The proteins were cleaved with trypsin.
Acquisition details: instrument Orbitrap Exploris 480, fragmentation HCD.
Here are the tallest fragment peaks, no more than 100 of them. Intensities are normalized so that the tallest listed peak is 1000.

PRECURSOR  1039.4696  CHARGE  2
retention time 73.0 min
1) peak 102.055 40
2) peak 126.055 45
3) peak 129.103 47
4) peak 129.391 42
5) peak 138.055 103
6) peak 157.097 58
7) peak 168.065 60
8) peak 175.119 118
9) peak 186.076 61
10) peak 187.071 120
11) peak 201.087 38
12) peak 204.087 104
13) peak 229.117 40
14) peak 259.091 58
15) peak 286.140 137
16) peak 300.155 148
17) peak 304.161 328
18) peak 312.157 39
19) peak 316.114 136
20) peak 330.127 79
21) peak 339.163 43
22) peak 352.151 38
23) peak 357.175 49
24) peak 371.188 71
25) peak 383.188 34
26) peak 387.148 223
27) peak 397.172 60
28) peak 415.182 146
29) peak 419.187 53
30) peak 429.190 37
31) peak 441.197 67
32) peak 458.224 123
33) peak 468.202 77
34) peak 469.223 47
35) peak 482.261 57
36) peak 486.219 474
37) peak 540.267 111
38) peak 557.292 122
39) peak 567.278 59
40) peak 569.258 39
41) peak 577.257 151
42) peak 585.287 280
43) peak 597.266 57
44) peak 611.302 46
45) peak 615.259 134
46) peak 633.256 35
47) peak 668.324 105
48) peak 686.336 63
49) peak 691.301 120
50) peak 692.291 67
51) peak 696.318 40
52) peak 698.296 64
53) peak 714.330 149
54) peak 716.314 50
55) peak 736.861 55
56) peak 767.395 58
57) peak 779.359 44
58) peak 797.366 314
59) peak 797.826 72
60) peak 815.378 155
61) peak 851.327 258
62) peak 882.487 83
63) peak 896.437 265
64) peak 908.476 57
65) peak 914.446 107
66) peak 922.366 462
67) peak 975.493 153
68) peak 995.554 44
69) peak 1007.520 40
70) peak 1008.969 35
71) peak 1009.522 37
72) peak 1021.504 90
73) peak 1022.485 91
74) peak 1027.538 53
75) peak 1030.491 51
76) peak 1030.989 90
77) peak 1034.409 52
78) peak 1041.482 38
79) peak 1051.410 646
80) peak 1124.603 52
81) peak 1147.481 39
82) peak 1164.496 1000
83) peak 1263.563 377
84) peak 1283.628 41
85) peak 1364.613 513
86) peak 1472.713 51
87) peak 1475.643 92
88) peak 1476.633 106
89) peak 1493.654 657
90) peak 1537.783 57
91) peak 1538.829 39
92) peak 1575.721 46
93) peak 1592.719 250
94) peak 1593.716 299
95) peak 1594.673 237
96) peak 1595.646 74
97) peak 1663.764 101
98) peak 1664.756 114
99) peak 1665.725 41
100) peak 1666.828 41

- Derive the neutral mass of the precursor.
  2076.925 Da. Working: subtract the proton mass 1.00728 from the m/z, then multiply by 2.

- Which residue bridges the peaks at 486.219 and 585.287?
  The spacing comes out at 99.068. That corresponds to valine (V), residue mass 99.068.

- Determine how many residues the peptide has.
  19 residues long.

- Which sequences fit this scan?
  VGEEAVETVIEAC[+57.0215]NGTDER, 0.99

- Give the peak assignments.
  1164.496: y_10; 1493.654: y_13; 1051.410: y_9; 1364.613: y_12; 486.219: b_5; 922.366: y_8; 1263.563: y_11; 304.161: y_2; 797.366: b_8-H2O; 1593.716: y_14 iso1; 585.287: b_6; 896.437: b_9-H2O; 851.327: y_7; 1592.719: y_14; 387.148: int(GEEA); 815.378: b_8; 577.257: y_5; 714.330: b_7; 300.155: int(EAV); 415.182: b_4; 286.140: b_3; 316.114: int(GEE); 458.224: a_5; 557.292: a_6; 187.071: int(GE); 691.301: y_6; 175.119: y_1; 1664.756: y_15 iso1; 914.446: b_9; 1476.633: y_13-NH3; 1663.764: y_15; 1475.643: y_13-H2O; 330.127: int(EEA); 686.336: a_7; 397.172: b_4-H2O; 567.278: b_6-H2O; 259.091: int(EE); 157.097: b_2; 1027.538: b_10; 419.187: y_3; 129.103: a_2; 696.318: b_7-H2O; 229.117: int(VE); 102.055: Imm-E; 201.087: int(EA); 1009.522: b_10-H2O

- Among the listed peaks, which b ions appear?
  b2, b3, b4, b5, b6, b7, b8, b9 and b10.